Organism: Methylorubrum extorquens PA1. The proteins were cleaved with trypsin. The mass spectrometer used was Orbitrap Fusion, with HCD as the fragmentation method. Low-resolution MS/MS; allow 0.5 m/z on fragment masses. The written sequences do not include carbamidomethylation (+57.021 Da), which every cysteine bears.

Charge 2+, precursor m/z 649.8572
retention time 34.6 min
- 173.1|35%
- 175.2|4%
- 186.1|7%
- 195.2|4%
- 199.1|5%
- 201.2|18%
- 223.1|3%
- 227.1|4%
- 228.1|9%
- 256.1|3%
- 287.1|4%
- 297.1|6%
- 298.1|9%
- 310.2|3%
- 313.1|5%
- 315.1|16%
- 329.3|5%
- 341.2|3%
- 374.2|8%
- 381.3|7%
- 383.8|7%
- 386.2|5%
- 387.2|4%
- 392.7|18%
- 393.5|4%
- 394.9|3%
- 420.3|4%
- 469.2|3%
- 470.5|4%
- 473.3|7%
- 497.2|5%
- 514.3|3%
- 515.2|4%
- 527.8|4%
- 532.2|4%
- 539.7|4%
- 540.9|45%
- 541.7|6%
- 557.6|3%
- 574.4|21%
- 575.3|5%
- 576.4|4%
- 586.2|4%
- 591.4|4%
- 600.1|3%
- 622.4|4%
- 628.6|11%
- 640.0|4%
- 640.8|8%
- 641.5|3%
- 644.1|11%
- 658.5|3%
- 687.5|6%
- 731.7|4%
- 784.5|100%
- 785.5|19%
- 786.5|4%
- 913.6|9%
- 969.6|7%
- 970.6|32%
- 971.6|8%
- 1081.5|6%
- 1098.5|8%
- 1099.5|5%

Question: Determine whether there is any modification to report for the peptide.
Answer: The answer is no.

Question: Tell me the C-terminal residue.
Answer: R, that is, arginine.

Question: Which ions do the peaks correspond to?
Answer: 175.2 is y_1, 374.2 is y_3, 473.3 is y_4, 574.4 is y_5, 687.5 is y_6, 784.5 is y_7, 392.7 is y_7++, 913.6 is y_8, 970.6 is y_9, 1098.5 is y_10, 201.2 is b_2, 329.3 is b_3, 386.2 is b_4, 515.2 is b_5, 228.1 is y_2-H2O, 1081.5 is y_10-NH3, 540.9 is y_10-H2O++, 497.2 is b_5-H2O, 173.1 is a_2, 575.3 is y_5 isotope, 785.5 is y_7 isotope, 971.6 is y_9 isotope, 1099.5 is y_10 isotope

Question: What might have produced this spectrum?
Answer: TVQGEPLTVQAR (very strong)